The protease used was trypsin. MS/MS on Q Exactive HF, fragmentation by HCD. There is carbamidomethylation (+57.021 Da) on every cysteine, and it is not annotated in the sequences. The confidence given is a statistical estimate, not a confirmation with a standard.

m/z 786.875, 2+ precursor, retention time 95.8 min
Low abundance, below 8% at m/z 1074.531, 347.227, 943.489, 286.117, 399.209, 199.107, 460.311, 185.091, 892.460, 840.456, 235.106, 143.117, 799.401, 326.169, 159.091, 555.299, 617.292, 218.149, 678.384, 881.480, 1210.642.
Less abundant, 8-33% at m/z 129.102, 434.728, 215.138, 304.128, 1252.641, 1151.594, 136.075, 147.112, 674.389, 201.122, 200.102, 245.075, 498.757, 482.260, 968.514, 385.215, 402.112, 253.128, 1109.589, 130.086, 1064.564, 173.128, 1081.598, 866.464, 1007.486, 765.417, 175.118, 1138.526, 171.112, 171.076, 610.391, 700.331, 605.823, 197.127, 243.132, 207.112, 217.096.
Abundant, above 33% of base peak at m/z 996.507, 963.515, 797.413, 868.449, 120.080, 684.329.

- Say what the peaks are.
  y1 +K 147.112
y2 +A 218.149
y6 674.389
y8 +SM 892.460
y9 +D 1007.486
y10 +M 1138.526
b2 +FS 235.106
y1-H2O 129.102
y1-NH3 130.086
y2-NH3 201.122
y6-CH4SO 610.391
y9-CH4SO 943.489
y10-CH4SO 1074.531
b2-H2O 217.096
b3-H2O 304.128
a2 207.112
imm(F) 120.080

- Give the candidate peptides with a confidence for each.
  FSSLMDSMPM[Oxidation]VLAK
Estimated confidence: firm
Competing matches: none in contention
Probably mixed in: DIRPSDIAQITSTPTSSMLTVK [z=3] - y3 347.227, b3 385.215, y4 460.311, y6 678.384, b6 684.329, y7 765.417, b7 797.413, y8 866.464, b8 868.449, y9 963.515, b9 996.507, y10 1064.564, b10 1109.589, y11 1151.594, b11 1210.642, y12 1252.641